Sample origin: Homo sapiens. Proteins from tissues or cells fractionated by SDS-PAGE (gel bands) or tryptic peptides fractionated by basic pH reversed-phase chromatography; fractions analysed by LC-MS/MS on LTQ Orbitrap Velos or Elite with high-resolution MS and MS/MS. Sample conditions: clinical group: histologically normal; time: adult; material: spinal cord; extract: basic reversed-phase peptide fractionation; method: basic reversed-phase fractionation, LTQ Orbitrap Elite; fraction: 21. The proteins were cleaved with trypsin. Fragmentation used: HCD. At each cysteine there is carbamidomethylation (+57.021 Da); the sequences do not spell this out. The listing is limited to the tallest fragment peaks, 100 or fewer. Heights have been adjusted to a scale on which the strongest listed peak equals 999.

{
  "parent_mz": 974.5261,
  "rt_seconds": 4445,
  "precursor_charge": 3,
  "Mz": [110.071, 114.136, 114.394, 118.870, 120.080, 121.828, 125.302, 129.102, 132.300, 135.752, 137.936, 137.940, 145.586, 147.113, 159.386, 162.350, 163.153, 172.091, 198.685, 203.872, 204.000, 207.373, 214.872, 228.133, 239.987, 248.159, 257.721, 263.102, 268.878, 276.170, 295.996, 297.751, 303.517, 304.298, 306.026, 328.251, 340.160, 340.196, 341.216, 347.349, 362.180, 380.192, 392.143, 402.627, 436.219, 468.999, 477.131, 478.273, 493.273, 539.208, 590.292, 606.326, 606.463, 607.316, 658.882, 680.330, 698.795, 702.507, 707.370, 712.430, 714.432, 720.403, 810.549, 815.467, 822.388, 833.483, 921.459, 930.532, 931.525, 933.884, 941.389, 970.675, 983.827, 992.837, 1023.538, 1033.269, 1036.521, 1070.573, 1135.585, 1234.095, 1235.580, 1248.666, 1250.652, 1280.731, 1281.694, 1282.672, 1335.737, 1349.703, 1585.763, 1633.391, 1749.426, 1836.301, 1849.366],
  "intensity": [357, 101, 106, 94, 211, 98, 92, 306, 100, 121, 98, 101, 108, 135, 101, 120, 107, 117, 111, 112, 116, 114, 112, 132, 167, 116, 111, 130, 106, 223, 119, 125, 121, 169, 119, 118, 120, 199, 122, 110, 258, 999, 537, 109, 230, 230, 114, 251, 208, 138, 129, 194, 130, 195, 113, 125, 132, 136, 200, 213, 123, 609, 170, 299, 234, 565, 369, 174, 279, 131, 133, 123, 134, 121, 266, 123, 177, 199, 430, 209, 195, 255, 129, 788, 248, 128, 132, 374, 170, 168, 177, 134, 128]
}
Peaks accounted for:
y1+ 147.113
y2+ 248.159
y4+ 436.219
y6+ 606.326
y7+ 707.370
y8+ 822.388
y9+ 921.459
y11+ 1135.585
y12+ 1248.666
y13+ 1349.703
b3+ 380.192
b4+ 493.273
b5+ 607.316
b6+ 720.403
b7+ 833.483
b8+ 930.532
y1-H2O+ 129.102
y19-NH3++ 1036.521
b3-H2O+ 362.180
b5-NH3+ 590.292
b7-H2O+ 815.467
internal GIG 228.133
internal PNK 340.196
internal INL 341.216
internal LHIN 478.273
immonium H 110.071
First choice: ELHINLIPNKQ(deam)DRTLTIVDTGIGMTK
Confidence in the match: uncertain
Alternative assignments: ELHINLIPN(deam)KQDRTLTIVDTGIGMTK - uncertain; ELHINLIPNKQDRTLTIVDTGIGMTK at M+1 - outside chance
From protein: Heat shock protein HSP 90-alpha (HSP90AA1, P07900); Residues: 75-100; Taxon: Homo sapiens